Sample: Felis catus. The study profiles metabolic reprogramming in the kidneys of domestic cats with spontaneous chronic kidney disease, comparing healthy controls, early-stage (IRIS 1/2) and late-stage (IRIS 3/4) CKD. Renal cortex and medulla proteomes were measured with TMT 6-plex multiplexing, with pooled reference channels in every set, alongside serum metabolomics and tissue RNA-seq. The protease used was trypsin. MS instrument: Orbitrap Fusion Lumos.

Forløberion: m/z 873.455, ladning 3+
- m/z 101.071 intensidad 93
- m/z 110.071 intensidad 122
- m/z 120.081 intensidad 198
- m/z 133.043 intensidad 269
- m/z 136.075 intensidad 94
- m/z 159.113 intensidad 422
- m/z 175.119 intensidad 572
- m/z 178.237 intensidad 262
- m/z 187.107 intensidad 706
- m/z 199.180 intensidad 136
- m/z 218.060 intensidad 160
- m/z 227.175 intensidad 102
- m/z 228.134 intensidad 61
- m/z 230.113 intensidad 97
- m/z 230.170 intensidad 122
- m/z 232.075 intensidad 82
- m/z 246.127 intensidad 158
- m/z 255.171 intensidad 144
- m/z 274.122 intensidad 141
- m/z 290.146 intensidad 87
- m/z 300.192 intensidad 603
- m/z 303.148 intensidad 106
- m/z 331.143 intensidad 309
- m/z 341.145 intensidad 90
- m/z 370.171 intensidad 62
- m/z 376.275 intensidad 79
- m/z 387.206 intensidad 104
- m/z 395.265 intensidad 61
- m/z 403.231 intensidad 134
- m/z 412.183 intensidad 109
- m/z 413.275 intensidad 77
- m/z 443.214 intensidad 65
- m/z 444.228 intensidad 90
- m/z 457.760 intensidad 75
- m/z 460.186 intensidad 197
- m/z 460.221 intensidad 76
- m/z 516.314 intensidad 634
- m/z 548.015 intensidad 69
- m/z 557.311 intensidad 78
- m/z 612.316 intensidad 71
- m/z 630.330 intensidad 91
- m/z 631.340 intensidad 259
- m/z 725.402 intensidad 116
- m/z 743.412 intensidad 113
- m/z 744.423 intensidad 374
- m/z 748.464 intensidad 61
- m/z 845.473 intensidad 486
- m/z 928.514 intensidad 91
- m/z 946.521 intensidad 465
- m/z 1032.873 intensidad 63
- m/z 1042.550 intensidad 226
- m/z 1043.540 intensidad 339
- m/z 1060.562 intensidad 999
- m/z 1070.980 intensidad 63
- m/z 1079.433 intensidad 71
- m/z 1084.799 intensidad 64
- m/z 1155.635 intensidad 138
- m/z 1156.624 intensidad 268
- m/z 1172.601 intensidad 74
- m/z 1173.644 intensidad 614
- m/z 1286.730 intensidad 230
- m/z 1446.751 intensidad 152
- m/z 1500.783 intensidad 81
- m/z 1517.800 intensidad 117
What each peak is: 101.071 is imm. Q; 133.043 is imm. C(cam); 159.113 is a2; 175.119 is y1; 187.107 is b2; 199.180 is int. LL-CO; 218.060 is int. C[+57.0215]G; 227.175 is int. LL; 228.134 is int. LN; 230.113 is int. TQ; 232.075 is int. AC[+57.0215]; 246.127 is int. LC[+57.0215]-CO; 274.122 is int. LC[+57.0215]; 290.146 is y2; 300.192 is b3; 331.143 is int. LC[+57.0215]G; 387.206 is int. LLC[+57.0215]; 395.265 is b4-H2O; 403.231 is y3; 413.275 is b4; 444.228 is int. LLC[+57.0215]G; 460.186 is int. C[+57.0215]GIE; 516.314 is y4; 612.316 is b6-H2O; 630.330 is b6; 631.340 is y5; 725.402 is b7-H2O; 743.412 is b7; 744.423 is y6; 845.473 is y7; 928.514 is y8-H2O; 946.521 is y8; 1042.550 is y9-H2O; 1043.540 is y9-NH3; 1060.562 is y9; 1155.635 is y10-H2O; 1156.624 is y10-NH3; 1172.601 is b11; 1173.644 is y10; 1286.730 is y11; 1446.751 is y12; 1500.783 is y13-NH3; 1517.800 is y13
Proposed peptide: SVLLC[+57.0215]GIETQAC[+57.0215]ILNTTLDLLDR [99%]
Chemical formula: C111H192N30O38S2
Calculated monoisotopic mass: 2617.3455 Da
Share of listed intensity explained: 84%
Residues whose order the peaks leave open: S1-V2, C5-G6, E8-Q10